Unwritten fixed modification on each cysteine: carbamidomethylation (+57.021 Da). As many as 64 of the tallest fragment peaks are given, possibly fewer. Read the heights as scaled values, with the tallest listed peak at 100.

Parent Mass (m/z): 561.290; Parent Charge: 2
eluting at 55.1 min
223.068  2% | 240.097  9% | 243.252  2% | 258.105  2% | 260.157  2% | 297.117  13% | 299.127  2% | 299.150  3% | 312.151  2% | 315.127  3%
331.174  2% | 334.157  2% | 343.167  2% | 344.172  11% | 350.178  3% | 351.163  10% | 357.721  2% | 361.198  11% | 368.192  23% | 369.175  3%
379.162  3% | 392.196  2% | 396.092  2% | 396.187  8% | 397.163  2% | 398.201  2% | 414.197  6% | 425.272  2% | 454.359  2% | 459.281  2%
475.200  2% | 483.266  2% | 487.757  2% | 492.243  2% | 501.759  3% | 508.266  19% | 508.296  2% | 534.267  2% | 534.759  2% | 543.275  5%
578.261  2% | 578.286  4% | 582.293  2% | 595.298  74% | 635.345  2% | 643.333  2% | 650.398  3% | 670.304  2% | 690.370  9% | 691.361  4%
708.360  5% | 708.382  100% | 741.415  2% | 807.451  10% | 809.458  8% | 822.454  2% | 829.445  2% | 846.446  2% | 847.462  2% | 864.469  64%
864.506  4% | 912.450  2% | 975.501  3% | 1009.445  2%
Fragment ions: 361.198 is y2, 508.266 is y3, 595.298 is y4, 708.382 is y5, 807.451 is y6, 864.469 is y7, 258.105 is b2, 315.127 is b3, 414.197 is b4, 344.172 is y2-NH3, 690.370 is y5-H2O, 691.361 is y5-NH3, 975.501 is y8-NH3, 240.097 is b2-H2O, 297.117 is b3-H2O, 396.187 is b4-H2O, 334.157 is FW internal, 534.267 is LSFW internal
Proposed peptides:
1. EQGVLSFWR [0.99]
Mods: none; Molecular formula: C52H76N14O14; Monoisotopic mass: 1120.5665 Da; Share of listed intensity explained: 72%; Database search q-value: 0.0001; Precursor neutral mass: 1120.565 Da

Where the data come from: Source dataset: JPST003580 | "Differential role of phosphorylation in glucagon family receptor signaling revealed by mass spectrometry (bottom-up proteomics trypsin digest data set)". Source species: Homo sapiens. FreeStyle 293-F lysates; anti-FLAG (or streptavidin) enrichment on AssayMap Bravo; reduction, alkylation, trypsin/Lys-C digest; nanoElute C18 80 min gradient on timsTOF Pro, DDA-PASEF and DIA-PASEF; Mascot search and Skyline quantification. Sample conditions: strain: FreeStyle 293-F; material: cells; treatment: glucagon (1-29); dose: 1 µM; time: 10 min. Protease used: trypsin.